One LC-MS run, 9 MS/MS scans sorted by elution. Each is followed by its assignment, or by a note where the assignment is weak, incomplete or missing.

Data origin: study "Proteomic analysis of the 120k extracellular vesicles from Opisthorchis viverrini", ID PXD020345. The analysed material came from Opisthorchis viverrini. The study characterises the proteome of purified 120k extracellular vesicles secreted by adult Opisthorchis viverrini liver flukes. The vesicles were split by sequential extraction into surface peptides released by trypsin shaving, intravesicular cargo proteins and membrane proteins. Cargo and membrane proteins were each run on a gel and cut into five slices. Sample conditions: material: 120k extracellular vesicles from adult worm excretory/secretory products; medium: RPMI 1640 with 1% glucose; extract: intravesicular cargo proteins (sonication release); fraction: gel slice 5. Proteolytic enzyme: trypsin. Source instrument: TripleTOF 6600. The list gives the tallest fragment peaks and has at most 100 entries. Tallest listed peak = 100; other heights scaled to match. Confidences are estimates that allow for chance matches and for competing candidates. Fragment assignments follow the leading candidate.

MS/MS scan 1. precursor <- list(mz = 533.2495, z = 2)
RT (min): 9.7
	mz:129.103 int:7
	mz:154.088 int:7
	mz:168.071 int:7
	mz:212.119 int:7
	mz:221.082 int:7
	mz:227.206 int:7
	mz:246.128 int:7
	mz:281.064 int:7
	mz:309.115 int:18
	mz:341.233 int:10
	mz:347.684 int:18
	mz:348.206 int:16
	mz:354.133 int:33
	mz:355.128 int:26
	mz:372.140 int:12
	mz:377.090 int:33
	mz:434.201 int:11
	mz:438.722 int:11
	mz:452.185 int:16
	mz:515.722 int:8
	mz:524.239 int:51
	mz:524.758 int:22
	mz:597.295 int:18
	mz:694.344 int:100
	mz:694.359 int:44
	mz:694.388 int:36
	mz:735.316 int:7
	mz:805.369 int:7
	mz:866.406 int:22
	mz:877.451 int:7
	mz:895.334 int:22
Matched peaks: none
Likeliest peptide: not identified

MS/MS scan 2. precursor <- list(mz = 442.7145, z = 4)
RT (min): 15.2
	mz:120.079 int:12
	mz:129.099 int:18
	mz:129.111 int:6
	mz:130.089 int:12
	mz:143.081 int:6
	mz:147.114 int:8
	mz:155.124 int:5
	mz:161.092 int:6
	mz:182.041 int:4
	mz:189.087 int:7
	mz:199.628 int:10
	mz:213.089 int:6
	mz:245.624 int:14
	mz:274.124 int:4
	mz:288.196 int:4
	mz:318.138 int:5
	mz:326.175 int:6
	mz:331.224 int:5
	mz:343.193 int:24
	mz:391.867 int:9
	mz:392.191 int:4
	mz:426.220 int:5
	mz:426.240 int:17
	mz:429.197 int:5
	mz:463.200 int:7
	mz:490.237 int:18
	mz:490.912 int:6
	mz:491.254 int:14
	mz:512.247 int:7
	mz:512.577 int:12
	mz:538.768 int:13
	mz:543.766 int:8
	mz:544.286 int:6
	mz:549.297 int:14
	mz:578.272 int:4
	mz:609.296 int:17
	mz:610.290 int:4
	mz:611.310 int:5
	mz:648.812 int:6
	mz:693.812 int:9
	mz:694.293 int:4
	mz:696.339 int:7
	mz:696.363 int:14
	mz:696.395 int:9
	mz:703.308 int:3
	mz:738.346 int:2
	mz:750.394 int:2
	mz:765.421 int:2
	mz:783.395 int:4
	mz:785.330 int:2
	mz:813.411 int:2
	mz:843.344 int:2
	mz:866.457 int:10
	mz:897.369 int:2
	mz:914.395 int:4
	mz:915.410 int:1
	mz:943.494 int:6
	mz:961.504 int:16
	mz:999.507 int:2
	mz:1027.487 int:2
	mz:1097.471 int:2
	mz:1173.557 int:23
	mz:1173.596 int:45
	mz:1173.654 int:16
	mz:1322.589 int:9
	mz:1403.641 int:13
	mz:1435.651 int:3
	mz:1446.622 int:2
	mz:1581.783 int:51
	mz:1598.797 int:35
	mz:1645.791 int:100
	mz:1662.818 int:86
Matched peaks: none
Likeliest peptide: no reliable match

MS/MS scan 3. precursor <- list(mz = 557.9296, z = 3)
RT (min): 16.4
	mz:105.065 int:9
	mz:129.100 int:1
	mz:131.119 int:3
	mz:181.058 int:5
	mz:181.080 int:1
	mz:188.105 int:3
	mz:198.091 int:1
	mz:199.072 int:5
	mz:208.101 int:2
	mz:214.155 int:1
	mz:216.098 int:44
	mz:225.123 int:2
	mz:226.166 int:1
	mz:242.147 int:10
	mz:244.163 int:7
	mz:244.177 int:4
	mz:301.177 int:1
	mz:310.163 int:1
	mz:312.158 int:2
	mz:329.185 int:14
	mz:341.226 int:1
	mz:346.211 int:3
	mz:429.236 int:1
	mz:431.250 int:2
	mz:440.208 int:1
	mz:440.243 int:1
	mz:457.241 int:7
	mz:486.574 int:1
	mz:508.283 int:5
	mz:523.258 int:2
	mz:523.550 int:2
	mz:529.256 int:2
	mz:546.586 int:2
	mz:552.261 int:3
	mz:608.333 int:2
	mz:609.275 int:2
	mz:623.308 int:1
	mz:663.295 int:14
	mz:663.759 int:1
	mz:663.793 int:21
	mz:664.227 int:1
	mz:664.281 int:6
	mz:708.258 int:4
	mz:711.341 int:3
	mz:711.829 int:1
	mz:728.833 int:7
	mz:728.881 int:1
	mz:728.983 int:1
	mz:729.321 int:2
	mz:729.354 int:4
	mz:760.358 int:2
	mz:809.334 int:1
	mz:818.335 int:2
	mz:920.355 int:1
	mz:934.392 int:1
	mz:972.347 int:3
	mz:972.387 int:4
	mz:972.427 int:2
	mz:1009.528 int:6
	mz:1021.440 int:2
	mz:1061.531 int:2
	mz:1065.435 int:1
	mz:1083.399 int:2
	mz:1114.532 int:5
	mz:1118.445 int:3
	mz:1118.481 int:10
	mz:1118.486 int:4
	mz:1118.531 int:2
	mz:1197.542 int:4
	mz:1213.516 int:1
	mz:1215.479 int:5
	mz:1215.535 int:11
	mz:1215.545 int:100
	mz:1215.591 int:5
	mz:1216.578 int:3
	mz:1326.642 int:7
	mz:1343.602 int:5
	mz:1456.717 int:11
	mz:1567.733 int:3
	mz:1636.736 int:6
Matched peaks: none
Likeliest peptide: no reliable match

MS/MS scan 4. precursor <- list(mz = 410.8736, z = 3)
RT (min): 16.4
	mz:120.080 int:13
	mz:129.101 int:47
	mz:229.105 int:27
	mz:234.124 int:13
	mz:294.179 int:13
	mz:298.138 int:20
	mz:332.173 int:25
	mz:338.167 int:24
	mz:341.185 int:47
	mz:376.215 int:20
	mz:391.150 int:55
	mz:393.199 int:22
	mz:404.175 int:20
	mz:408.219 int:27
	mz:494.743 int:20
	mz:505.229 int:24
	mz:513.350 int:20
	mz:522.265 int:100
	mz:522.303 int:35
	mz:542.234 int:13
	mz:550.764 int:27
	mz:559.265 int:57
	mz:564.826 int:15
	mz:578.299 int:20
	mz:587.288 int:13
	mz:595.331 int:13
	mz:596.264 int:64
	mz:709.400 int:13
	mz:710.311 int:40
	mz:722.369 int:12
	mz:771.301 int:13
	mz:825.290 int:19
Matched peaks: 120.080: F immonium | 129.101: y1-H2O | 294.179: y2 | 408.219: y3 | 494.743: y8 2+ | 505.229: y4-NH3 | 522.265: y4 | 559.265: y9 2+ | 596.264: b5 | 722.369: y6
Likeliest peptide: LEHESINNFK [firm, 98%]

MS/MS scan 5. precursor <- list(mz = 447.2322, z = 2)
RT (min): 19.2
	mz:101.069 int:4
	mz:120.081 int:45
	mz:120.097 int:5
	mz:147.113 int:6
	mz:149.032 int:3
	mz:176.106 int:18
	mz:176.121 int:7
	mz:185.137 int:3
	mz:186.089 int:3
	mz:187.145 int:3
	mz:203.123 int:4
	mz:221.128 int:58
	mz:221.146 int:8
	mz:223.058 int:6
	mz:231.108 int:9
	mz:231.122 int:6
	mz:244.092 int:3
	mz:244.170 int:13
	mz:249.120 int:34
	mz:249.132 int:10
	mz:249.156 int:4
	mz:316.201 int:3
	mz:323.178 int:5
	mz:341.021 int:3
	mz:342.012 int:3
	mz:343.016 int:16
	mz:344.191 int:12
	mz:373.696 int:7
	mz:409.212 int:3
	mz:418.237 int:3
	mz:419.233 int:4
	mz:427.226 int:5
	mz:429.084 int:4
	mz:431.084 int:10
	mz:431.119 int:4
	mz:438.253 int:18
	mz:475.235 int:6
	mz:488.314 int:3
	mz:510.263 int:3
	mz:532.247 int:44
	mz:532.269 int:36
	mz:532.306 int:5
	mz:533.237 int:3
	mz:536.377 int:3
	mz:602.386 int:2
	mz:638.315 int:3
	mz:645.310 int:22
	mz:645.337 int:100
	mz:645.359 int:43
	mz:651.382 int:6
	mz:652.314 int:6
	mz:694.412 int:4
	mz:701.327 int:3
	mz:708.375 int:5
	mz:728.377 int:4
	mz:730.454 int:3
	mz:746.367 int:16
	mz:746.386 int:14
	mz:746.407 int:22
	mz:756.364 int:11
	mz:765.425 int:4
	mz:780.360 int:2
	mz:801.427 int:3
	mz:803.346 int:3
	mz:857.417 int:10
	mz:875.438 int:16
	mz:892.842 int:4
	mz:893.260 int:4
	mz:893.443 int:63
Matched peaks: 120.081: F immonium | 147.113: y1 | 221.128: a2 | 231.108: b2-H2O | 244.170: y2 | 249.120: b2 | 323.178: y6 2+ | 344.191: b3-H2O | 373.696: y7 2+ | 419.233: b4 | 475.235: y4 | 532.247: y5 | 645.337: y6 | 728.377: y7-H2O | 746.386: y7 | 893.443: prec
Likeliest peptide: FTIGC(cam)APK [good, 85%]

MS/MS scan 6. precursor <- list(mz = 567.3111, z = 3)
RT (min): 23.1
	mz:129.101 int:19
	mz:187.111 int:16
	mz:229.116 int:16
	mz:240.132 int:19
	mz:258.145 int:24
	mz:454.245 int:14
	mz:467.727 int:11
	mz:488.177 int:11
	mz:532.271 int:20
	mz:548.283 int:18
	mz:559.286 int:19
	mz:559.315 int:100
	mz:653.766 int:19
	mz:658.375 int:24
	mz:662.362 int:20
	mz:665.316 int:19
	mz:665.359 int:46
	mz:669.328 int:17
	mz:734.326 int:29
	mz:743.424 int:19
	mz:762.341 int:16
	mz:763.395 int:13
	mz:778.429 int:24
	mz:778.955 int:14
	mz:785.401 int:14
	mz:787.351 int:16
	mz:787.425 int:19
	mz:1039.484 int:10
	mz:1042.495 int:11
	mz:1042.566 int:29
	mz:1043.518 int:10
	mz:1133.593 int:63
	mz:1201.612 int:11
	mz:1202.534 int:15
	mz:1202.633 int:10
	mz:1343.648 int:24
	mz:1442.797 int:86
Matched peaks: 129.101: y1-H2O | 187.111: int SV | 229.116: int EV | 240.132: b3-H2O | 258.145: b3 | 467.727: y8 2+ | 559.315: y5 | 658.375: y6 | 665.359: y12 2+ | 778.429: y14 2+ | 787.425: y7 | 1042.566: b10 | 1201.612: y11 | 1202.633: y11 13C | 1442.797: y13
Likeliest peptide: GSLLKPVAM(ox)EVPSVEK [good, 95%]

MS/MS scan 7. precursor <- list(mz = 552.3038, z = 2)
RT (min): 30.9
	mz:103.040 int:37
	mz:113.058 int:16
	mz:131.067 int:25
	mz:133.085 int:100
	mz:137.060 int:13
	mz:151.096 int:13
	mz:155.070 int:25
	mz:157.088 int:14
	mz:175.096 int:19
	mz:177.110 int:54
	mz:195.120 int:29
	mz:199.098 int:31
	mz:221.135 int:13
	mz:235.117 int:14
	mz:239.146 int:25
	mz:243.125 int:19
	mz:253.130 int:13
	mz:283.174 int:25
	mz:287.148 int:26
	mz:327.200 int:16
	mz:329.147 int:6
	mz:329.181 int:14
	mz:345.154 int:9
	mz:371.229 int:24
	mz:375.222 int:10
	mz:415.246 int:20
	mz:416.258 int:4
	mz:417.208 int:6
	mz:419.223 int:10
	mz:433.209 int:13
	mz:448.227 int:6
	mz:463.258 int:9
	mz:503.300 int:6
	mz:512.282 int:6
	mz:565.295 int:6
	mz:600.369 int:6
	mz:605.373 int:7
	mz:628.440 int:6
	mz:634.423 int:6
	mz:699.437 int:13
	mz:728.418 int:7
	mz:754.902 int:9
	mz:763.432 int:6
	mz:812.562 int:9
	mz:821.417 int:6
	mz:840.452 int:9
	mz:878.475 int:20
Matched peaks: none
Likeliest peptide: none found

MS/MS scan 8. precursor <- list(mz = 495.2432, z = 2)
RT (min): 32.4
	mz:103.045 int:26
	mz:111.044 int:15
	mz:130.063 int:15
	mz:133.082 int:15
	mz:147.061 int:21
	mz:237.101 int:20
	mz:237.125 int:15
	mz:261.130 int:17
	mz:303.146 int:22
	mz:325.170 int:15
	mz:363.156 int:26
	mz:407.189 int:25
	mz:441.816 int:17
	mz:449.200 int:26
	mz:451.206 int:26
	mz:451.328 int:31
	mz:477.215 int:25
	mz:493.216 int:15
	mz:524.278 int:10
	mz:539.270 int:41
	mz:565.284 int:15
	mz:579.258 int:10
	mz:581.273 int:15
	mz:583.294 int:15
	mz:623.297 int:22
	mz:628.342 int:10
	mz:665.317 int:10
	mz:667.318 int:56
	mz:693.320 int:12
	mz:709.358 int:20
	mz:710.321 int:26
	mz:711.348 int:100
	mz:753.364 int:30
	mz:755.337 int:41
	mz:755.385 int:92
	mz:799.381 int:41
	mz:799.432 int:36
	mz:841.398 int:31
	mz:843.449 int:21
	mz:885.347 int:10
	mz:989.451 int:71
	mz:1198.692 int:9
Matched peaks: none
Likeliest peptide: no peptide assigned

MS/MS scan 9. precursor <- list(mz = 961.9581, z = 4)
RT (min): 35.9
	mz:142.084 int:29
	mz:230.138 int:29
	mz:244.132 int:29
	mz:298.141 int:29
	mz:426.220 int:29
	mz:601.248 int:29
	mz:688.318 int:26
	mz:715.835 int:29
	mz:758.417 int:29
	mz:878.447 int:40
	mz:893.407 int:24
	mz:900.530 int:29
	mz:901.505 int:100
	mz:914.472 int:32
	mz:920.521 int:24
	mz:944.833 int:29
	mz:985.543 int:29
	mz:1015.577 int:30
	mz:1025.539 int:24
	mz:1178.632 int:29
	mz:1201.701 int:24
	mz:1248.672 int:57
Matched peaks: none
Likeliest peptide: no confident match